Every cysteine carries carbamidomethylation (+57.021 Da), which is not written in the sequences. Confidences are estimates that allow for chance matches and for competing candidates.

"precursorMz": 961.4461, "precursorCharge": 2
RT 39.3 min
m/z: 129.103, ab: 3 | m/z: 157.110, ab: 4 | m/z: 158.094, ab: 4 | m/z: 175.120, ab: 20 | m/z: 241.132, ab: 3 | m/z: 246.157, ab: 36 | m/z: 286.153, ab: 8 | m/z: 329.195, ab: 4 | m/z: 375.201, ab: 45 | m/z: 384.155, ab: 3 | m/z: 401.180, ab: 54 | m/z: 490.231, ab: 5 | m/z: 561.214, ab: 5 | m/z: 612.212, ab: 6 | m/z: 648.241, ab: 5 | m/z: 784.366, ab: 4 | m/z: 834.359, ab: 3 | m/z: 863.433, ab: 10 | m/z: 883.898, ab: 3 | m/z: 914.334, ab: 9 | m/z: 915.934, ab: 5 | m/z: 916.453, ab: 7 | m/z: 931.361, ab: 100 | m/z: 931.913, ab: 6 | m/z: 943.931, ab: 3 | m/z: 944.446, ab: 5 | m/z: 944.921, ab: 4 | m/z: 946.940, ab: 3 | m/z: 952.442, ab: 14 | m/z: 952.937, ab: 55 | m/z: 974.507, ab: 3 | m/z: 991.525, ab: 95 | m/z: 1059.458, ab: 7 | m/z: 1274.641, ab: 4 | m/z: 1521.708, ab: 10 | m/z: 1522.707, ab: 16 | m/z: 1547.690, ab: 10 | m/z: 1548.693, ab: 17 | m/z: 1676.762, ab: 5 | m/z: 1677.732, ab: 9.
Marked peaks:
  175.120 y1+ +R
  246.157 y2+ +A
  375.201 y3+ +E
  490.231 y4+ +D
  863.433 y7+ +PYI
  991.525 y8+ +K
  1274.641 y11+ +PAD
  1521.708 y13+ +CS
  286.153 b2+ +RE
  401.180 b3+ +D
  561.214 b4+ +C
  648.241 b5+ +S
  931.361 b8+ +PAD
  1059.458 b9+ +K
  1547.690 b13+
  157.110 y1-H2O+
  158.094 y1-NH3+
  974.507 y8-NH3+
  384.155 b3-NH3+
  914.334 b8-NH3+
  952.442 precursor-H2O++
  952.937 precursor-NH3++
  1522.707 y13+ iso1
  1548.693 b13+ iso1
Putative peptide: REDCSPADKPYIDEAR
ID confidence: confident, 99%
Formula: C79H124N24O30S; Monoisotopic mass: 1920.8636 Da; Precursor mass error: +7.3 ppm; From protein: Carboxymethylenebutenolidase homolog (CMBL, Q96DG6); Protein positions: 219-234; Organism: Homo sapiens; Observed mass: 1920.878 Da; Residues whose order the peaks leave open: R1-E2, P6-D8, P10-I12

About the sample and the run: In terms of species, the sample is from Homo sapiens. The sample: method: Q Exactive, LC-MS/MS. The protease here was trypsin. Which fragmentation method? HCD.